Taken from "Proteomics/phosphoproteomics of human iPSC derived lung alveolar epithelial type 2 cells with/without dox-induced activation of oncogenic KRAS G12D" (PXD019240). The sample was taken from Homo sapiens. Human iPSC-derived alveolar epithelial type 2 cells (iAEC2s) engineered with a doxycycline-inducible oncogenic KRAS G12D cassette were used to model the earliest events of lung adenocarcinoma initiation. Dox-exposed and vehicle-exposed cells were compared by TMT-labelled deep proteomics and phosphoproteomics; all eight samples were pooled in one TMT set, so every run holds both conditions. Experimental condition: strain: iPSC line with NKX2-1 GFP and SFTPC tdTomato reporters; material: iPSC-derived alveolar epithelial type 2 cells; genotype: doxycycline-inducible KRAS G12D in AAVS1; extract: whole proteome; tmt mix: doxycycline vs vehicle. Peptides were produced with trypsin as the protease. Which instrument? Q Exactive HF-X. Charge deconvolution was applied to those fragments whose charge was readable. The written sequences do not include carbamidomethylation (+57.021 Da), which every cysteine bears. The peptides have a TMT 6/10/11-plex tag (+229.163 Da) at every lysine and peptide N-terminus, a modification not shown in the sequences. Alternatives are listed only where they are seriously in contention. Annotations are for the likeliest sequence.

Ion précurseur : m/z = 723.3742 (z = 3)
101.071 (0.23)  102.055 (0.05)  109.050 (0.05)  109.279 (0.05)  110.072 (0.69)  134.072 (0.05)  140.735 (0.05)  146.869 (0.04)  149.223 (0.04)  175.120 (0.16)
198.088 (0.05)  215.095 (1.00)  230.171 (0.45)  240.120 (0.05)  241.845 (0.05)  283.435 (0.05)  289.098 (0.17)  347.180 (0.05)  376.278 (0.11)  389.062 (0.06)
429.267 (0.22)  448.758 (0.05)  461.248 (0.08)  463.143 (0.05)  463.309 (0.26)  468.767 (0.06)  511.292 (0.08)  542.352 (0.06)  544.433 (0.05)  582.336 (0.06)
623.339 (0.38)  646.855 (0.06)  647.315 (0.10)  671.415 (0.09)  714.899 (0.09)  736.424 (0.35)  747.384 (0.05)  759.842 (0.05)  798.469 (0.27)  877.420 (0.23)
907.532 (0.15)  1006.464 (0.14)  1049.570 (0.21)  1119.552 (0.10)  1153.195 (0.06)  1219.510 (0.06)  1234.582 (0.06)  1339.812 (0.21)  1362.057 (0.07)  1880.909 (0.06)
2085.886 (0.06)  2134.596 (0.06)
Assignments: 461.248 = y4, 647.315 = y6 +GE, 877.420 = y8 +MV, 1006.464 = y9 +E, 1119.552 = y10 +L, 429.267 = b2 +AQ, 542.352 = b3 +L, 798.469 = b5 +QQ, 1049.570 = b7 +HN, 101.071 = Imm-Q, 102.055 = Imm-E, 110.072 = Imm-H, 230.171 = tag ion
Rank 1: AQLQQHNLEMVGEGTRQ
Certainty: firm
Alternatives: -
Modified residues: only the fixed ones
Chemical formula: C87[13C]4H151N28[15N]O30S
Calculated monoisotopic mass: 2167.1007 Da
Precursor error: +0.0 ppm
Matched intensity: 39%
Backbone bonds with an ion: 8 of 16
Measured neutral mass: 2167.101 Da
Residues the ladder does not order: A1-Q2, H6-N7, M10-V11, G12-E13, G14-Q17